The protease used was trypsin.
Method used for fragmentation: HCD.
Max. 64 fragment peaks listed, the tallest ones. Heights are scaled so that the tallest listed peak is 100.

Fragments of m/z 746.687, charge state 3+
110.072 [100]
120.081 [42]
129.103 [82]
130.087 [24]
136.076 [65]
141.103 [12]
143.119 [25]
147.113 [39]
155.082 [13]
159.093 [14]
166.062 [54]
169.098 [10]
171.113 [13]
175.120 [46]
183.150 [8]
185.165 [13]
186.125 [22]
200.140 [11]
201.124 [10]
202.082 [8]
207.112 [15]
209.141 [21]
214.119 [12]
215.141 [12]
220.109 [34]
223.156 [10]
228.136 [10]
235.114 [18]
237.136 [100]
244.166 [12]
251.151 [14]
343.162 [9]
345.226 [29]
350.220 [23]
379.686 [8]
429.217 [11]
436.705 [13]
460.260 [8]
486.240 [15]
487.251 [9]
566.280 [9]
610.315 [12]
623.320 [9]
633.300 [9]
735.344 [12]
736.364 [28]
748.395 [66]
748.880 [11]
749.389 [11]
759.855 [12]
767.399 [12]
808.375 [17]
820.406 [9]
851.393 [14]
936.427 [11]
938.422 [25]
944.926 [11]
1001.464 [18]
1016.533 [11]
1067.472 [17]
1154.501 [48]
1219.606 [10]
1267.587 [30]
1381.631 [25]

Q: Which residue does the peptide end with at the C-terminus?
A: Arginine (R)

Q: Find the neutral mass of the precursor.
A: 2237.039 Da, obtained as 3 × (m/z − 1.00728).

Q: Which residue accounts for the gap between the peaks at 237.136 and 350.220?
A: Peak-to-peak difference 113.084; matches leucine or isoleucine (L/I), residue mass 113.084.

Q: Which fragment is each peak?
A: y(1) 175.120, y(3) 345.226, y(4) 460.260, y(6) 736.364, y(7) 851.393, y(8) 938.422, y(9) 1067.472, y(10) 1154.501, y(11) 1267.587, y(12) 1381.631, y(13)++ 759.855, y(14)++ 808.375, y(17)++ 944.926, y(18)++ 1001.464, b(2) 237.136, b(3) 350.220, b(6) 623.320, b(8)++ 429.217, b(9)++ 486.240, a(2) 209.141, int LG-CO 143.119, int LG 171.113, int NL-CO 200.140, int LS 201.124, int HL-CO 223.156, int NL 228.136, int HL 251.151, immonium H 110.072, immonium F 120.081

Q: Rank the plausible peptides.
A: {"VHLGDTPHNLSESDFEDLGR": "99%"}

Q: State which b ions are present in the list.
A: b2, b3, b6, b8 and b9.